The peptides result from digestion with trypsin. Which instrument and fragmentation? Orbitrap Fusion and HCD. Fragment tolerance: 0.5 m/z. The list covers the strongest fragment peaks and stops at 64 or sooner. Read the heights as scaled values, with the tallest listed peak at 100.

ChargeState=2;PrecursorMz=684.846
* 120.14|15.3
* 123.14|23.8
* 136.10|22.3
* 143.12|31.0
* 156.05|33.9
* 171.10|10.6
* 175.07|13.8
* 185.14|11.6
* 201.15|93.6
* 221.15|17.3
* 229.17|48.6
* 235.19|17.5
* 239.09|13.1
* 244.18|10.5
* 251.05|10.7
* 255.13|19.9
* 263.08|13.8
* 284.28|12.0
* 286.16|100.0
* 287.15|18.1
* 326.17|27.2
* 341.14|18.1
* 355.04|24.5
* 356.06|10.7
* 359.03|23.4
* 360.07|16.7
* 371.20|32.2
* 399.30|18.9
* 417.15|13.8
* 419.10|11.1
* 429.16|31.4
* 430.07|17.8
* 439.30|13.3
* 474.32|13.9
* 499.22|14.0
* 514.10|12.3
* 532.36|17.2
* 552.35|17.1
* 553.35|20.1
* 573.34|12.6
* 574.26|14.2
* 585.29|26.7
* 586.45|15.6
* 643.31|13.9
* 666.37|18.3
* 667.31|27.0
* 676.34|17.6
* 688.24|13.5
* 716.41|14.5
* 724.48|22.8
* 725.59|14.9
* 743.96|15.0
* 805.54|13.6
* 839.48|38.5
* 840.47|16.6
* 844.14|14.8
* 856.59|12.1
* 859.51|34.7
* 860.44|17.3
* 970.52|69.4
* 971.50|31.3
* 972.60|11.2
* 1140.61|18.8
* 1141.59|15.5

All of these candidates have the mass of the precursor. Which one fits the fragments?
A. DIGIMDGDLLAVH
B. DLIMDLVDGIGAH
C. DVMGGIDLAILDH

Answer: A (DIGIMDGDLLAVH). A count of matched b and y ions gives 13 for A, 6 for B and 4 for C.

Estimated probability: 99%
Labelled peaks: b3 286.16; a2 201.15; y9 970.52; b2 229.17; y8 839.48; y1 156.05; a4 371.20; y9 iso1 971.50; y3 326.17; y6 667.31; y7 724.48; y2 255.13; b4 399.30; y11 1140.61; y5 552.35; y8 iso1 840.47; y11 iso1 1141.59; y4 439.30